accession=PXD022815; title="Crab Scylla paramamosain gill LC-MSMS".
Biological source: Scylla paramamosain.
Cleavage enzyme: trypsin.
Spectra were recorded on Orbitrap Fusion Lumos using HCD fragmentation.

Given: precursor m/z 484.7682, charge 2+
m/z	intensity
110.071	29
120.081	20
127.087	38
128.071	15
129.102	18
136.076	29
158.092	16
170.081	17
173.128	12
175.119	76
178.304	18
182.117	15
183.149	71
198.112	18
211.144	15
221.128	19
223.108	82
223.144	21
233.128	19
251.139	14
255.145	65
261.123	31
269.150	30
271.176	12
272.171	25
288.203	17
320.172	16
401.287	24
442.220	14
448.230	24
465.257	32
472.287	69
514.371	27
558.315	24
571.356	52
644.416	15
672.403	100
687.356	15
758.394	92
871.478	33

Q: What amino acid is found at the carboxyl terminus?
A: R, arginine.

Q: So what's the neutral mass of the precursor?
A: Taking the proton mass 1.00728 off the m/z and then multiplying by 2 gives 967.522 Da.

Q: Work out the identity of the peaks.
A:
175.119 → y1 +R
558.315 → y4 +VHF
687.356 → y5 +E
758.394 → y6 +A
871.478 → y7 +I
211.144 → b2 +PI
158.092 → y1-NH3
442.220 → y3-NH3
183.149 → a2
110.071 → imm H
120.081 → imm F

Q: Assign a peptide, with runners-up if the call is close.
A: PIAEVHFR
Conf.: confident

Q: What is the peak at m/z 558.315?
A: Peak at m/z 558.315, assigned y4: the last 4 residues (VHFR), charge 1+.

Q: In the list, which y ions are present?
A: y1, y4, y5, y6 and y7.